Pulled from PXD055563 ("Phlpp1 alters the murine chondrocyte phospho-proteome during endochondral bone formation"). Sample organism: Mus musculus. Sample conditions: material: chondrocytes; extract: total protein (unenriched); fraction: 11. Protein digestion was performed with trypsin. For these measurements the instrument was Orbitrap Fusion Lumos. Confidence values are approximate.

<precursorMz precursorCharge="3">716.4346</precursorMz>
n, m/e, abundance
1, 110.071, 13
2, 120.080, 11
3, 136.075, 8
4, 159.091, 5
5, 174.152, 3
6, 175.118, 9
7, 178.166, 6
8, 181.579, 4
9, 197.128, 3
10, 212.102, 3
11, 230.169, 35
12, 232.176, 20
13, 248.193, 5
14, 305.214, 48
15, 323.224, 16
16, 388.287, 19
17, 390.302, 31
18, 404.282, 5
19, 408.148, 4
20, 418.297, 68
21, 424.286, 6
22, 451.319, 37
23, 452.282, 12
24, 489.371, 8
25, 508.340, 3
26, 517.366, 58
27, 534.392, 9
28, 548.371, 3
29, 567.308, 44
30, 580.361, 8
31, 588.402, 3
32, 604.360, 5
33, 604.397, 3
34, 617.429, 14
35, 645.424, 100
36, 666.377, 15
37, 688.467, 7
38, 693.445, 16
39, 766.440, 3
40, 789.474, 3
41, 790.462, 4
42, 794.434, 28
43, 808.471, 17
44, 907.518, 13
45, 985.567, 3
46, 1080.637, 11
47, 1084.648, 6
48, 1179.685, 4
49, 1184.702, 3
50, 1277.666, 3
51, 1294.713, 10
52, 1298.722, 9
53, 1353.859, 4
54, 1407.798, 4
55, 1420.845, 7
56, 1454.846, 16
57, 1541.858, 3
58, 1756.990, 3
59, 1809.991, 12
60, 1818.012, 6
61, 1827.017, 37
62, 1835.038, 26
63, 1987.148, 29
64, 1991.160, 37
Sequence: [+304.2071]-FDVQLK[+304.2071]DLEK[+304.2071]
Certainty: 0.99
Formula: C80[13C]21H166N16[15N]6O27
Calculated monoisotopic mass: 2146.2819 Da
Bonds covered: 9 of 9
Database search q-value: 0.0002
From protein: Small ribosomal subunit protein uS8 (Rps15a, P62245)
Residues: 79-88
Protein's organism: Mus musculus
Precursor neutral mass: 2146.282 Da
Residues whose order the peaks leave open: none
Marked peaks: 120.080 -> imm(F), 305.214 -> tag ion, 424.286 -> a1, 451.319 -> y1, 452.282 -> b1, 567.308 -> b2, 580.361 -> y2, 666.377 -> b3, 693.445 -> y3, 766.440 -> a4, 789.474 -> int(QLK[+304.2071]D), 790.462 -> y4-18, 794.434 -> b4, 808.471 -> y4, 907.518 -> b5, 1353.859 -> y6, 1454.846 -> b7